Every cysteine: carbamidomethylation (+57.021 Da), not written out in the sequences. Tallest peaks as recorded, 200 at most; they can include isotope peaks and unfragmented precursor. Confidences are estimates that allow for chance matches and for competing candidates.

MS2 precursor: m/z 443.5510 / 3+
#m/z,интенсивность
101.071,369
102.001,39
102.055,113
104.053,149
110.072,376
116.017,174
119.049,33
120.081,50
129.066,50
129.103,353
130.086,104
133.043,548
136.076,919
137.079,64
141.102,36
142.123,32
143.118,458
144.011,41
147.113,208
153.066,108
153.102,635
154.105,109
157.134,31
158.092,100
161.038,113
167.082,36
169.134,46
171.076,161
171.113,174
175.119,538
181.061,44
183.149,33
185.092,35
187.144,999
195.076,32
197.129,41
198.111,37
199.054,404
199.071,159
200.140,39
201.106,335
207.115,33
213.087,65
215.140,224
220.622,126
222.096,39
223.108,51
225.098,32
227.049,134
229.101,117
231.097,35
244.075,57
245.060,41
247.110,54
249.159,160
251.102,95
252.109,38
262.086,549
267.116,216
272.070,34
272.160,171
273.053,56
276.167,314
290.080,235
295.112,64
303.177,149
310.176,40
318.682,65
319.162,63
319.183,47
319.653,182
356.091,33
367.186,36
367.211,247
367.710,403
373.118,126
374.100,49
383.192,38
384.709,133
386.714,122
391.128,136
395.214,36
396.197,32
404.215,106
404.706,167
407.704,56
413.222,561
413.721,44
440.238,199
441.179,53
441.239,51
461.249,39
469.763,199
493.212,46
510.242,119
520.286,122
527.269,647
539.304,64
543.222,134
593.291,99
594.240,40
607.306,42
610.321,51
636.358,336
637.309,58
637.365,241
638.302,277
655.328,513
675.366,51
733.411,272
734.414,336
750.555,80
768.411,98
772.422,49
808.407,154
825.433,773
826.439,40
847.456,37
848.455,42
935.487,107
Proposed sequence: CETLGLQNHTR (confidence 99%)
PTMs: only the fixed ones | Theoretical neutral mass: 1327.6303 Da | Cleavages seen: 9 of 10 | Measured neutral mass: 1327.631 Da | Order taken from the database: C1-E2
Explained peaks: 101.07: imm(Q), 102.06: imm(E), 110.07: imm(H), 133.04: a1, 158.09: y1-NH3, 175.12: y1, 198.11: y3-H2O²⁺, 207.12: y3²⁺, 262.09: a2, 272.07: b2-H2O, 272.16: internal TLG, 276.17: y2, 290.08: b2, 319.16: y5-H2O²⁺, 319.65: y5-NH3²⁺, 373.12: b3-H2O, 384.71: y6²⁺, 391.13: b3, 395.21: y3-H2O, 396.20: y3-NH3, 404.22: y7-H2O²⁺, 404.71: y7-NH3²⁺, 413.22: y3, 461.25: y8-NH3²⁺, 469.76: y8²⁺, 510.24: y4-NH3, 520.29: y9²⁺, 527.27: y4, 543.22: b5-H2O, 638.30: y5-NH3, 655.33: y5, 768.41: y6, 808.41: y7-NH3, 825.43: y7, 826.44: y7+i

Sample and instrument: The sample under study is from Macrostomum lignano. The sample: strain: DV1; material: tail tissue; extract: deglycosylated. Protease: trypsin. These are HCD spectra acquired on Q Exactive.